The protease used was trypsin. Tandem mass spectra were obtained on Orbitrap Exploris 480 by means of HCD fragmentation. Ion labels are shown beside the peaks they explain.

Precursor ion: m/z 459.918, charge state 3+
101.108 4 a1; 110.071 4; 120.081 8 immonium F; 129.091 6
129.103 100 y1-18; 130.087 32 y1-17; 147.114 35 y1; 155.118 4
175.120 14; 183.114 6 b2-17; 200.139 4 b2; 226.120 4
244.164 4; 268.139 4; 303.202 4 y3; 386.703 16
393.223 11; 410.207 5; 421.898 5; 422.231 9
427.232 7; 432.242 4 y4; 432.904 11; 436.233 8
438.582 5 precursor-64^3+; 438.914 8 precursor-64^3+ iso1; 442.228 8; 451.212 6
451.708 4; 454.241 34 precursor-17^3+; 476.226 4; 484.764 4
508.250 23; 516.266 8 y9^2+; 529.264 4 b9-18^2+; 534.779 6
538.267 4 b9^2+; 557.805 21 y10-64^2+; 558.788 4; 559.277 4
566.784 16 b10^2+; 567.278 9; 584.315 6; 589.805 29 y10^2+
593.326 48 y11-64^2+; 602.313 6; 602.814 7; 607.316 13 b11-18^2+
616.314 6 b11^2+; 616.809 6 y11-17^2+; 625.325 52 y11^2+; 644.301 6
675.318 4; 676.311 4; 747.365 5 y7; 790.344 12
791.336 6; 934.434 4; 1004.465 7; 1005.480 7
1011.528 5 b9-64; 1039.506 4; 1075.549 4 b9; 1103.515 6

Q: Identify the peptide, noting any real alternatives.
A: KAFQRPM(ox)AEGVK
Estimated confidence: very strong